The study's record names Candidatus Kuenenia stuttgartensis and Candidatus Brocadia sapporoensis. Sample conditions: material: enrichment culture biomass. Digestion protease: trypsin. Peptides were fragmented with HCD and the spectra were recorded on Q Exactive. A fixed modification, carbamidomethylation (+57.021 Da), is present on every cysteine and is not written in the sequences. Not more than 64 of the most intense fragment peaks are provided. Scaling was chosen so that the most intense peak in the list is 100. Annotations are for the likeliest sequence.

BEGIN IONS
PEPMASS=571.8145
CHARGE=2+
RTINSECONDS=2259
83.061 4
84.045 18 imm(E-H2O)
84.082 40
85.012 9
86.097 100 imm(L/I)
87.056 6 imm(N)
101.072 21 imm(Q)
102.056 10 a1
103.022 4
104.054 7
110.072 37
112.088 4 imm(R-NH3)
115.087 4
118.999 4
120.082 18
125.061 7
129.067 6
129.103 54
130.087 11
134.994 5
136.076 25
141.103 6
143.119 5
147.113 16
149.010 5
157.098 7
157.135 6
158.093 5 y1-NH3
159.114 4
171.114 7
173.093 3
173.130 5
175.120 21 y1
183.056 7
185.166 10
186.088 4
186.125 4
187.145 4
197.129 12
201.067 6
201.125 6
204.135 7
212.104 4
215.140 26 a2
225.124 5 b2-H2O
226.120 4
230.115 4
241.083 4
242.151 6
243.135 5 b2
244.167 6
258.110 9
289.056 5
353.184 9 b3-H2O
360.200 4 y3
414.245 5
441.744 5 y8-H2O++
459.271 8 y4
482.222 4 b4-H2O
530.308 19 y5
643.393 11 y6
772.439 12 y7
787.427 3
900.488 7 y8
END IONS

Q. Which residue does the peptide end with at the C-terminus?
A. Arginine, symbol R.

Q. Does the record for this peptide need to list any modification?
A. Negative.

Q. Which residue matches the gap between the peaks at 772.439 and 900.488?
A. gap=128.049; residue=glutamine (Q); residue mass=128.059

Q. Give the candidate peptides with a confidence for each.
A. EIQEIAVNAR
Confidence: 0.99
Competing matches: -

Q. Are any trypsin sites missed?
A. No missed sites.

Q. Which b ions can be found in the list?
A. b2.

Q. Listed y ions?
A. y1, y3, y4, y5, y6, y7 and y8.

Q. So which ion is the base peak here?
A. The signal at m/z 86.097 is annotated imm(L/I): the immonium ion of leucine or isoleucine.